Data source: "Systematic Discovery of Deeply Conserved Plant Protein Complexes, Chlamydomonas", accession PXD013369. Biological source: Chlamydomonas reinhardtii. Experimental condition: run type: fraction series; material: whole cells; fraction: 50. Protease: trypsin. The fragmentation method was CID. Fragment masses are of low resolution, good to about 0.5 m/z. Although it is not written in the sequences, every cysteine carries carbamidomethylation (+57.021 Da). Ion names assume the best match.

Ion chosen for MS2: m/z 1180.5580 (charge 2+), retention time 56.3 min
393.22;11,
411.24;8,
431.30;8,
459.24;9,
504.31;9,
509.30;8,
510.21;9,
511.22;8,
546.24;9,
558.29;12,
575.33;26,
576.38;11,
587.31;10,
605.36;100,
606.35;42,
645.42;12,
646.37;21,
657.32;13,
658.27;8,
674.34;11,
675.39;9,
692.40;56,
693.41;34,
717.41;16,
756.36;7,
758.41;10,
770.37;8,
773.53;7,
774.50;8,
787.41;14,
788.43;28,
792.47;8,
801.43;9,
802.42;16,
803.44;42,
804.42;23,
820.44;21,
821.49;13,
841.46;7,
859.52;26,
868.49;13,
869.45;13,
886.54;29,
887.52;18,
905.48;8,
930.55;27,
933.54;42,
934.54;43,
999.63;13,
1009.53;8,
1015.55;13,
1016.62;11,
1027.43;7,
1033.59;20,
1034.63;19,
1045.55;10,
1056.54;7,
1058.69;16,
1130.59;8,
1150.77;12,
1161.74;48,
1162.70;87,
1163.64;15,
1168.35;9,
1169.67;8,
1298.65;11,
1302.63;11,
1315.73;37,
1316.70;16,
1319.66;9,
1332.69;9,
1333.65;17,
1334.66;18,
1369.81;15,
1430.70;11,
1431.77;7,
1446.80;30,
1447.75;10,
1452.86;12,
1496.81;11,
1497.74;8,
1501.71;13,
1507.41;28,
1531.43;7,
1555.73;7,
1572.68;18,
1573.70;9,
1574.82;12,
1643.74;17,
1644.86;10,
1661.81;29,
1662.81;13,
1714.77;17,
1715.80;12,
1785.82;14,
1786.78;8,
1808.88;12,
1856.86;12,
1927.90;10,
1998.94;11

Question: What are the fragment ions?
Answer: 504.31 y6, 575.33 y7 +A, 646.37 y8 +A, 717.41 y9 +A, 788.43 y10 +A, 859.52 y11 +A, 930.55 y12 +A, 1058.69 y13 +Q, 1315.73 y15 +EQ, 1446.80 y16 +M, 1574.82 y17 +Q, 1661.81 y18 +S, 1808.88 y19 +F, 1045.55 b8, 1302.63 b10 +EQ, 1430.70 b11 +Q, 1501.71 b12 +A, 1572.68 b13 +A, 1643.74 b14 +A, 1714.77 b15 +A, 1785.82 b16 +A, 1856.86 b17 +A, 1927.90 b18 +A, 1998.94 b19 +A, 558.29 y7-NH3, 770.37 y10-H2O, 841.46 y11-H2O, 1298.65 y15-NH3, 1027.43 b8-H2O, 1555.73 b13-NH3, 758.41 a6, 886.54 a7, 576.38 y7 13C, 1316.70 y15 13C, 1431.77 b11 13C, 1447.75 y16 13C, 1573.70 b13 13C, 1644.86 b14 13C, 1662.81 y18 13C, 1715.80 b15 13C, 1786.78 b16 13C

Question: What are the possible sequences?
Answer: FQEFFSQMEQQAAAAAAAAGTGK, almost certain, 99%